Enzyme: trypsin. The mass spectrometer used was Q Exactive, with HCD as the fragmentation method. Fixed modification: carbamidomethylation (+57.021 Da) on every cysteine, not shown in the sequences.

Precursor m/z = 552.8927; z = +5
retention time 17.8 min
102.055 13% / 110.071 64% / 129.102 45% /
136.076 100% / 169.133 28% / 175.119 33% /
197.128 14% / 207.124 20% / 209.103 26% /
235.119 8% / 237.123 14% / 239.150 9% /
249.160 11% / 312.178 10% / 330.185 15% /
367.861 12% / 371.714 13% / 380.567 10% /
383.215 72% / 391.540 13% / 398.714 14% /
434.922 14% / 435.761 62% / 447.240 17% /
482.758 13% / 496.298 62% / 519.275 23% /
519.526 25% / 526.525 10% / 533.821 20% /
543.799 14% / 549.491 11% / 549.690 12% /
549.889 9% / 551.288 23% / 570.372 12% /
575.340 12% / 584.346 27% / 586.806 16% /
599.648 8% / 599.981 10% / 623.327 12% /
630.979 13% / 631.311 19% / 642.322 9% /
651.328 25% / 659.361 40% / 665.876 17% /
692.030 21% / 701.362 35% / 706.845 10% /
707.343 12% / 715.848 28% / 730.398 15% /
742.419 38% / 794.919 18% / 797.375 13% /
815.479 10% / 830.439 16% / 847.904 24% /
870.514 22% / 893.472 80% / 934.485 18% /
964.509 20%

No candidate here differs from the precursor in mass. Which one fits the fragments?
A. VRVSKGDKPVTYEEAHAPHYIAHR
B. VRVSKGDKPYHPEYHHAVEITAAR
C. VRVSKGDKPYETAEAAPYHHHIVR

Candidate A. Matched b and y ions: 35 for A, 7 for B and 7 for C.

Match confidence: very high, 99%
Fragment matches: {"136.076": "Imm-Y", "893.472": "y7", "383.215": "y3", "110.071": "Imm-H", "435.761": "b8^2+", "496.298": "y4", "659.361": "y5", "742.419": "b7", "701.362": "b19^3+", "175.119": "y1", "169.133": "internal PV-CO", "715.848": "y12^2+", "584.346": "b11^2+", "209.103": "internal AH", "651.328": "y11^2+", "847.904": "y14^2+", "551.288": "y9^2+", "870.514": "b8", "533.821": "b10^2+", "207.124": "internal PH-CO", "964.509": "y8", "631.311": "y16^3+ isotope", "934.485": "b17^2+", "794.919": "b14^2+", "447.240": "y7^2+", "665.876": "b12^2+", "830.439": "b15^2+", "586.806": "y10^2+", "330.185": "y5^2+", "730.398": "b13^2+", "398.714": "y6^2+", "197.128": "internal PV", "797.375": "y13^2+", "482.758": "y8^2+", "630.979": "y16^3+", "371.714": "b7^2+", "102.055": "Imm-E", "391.540": "y10^3+", "623.327": "b17^3+", "570.372": "b5", "707.343": "y12-H2O^2+ isotope", "367.861": "y9^3+", "549.690": "p-NH3^5+ isotope", "575.340": "b11-H2O^2+", "549.491": "p-NH3^5+", "706.845": "y12-H2O^2+", "312.178": "y2", "599.981": "b16^3+ isotope", "549.889": "p-NH3^5+ 2nd isotope", "642.322": "y11-H2O^2+", "239.150": "b2-NH3", "235.119": "internal PH", "599.648": "b16^3+"}